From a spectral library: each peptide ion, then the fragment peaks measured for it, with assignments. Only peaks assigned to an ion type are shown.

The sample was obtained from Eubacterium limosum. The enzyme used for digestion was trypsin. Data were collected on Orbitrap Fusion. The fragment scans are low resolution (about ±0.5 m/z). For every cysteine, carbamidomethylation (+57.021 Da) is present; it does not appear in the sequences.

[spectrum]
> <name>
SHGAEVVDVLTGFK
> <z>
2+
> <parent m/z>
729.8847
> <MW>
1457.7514
Peak m/z  int  Annotation
225.1  187  b2
282.1  65  b3
353.2  64  b4
452.2  68  y4
482.1  119  b5
565.3  99  y5
581.2  179  b6
664.4  207  y6
665.4  59  y6+i
680.4  224  b7
686.4  166  y13²⁺
721.0  339  p-H2O²⁺
779.4  189  y7
795.4  134  b8
878.5  303  y8
879.5  152  y8+i
894.4  71  b9
977.5  249  y9
978.5  98  y9+i
1007.5  75  b10
1106.5  268  y10
1107.5  128  y10+i
1177.6  116  y11
1178.6  81  y11+i
1234.6  999  y12
1235.6  589  y12+i
Confidence: 99%